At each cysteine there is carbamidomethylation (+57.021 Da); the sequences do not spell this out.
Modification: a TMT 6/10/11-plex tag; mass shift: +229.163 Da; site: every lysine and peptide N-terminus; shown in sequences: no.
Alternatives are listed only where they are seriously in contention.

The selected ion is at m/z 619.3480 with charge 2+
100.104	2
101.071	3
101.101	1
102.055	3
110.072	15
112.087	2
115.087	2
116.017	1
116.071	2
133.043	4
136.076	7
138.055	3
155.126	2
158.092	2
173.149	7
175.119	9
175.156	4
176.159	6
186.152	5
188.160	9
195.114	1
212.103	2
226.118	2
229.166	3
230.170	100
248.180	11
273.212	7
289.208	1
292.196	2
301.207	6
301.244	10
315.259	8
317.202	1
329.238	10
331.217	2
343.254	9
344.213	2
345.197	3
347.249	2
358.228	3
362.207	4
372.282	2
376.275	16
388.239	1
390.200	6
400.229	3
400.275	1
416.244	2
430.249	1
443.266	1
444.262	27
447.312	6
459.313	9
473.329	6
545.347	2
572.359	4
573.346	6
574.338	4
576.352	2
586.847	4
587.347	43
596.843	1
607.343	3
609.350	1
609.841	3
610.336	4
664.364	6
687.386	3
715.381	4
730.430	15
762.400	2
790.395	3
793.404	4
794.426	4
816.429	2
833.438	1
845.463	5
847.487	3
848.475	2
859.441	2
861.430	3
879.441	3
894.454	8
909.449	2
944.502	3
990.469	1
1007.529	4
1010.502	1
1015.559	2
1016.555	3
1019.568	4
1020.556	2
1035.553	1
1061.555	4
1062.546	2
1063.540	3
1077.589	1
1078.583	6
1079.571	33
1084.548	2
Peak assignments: [(230.170, "tag ion"), (301.244, "a1"), (329.238, "b1"), (376.275, "y1"), (444.262, "b2"), (459.313, "y2-CH4SO"), (574.338, "y3-CH4SO"), (587.347, "parent-CH4SO++"), (610.336, "parent-H2O++"), (687.386, "a5"), (715.381, "b5"), (730.430, "y5-CH4SO"), (794.426, "y5"), (909.449, "y6")]
Interpretation: VN(deam)GVDM(ox)K
Reliability: 0.35
Observed mass: 1236.681 Da

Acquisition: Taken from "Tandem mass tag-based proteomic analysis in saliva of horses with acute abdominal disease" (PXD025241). Sample species: Equus caballus. Conditions of this sample: material: saliva; mixed conditions: acute abdominal disease and healthy horses with pooled internal standard. Enzyme used for proteolysis: trypsin. Measured on Q Exactive Plus.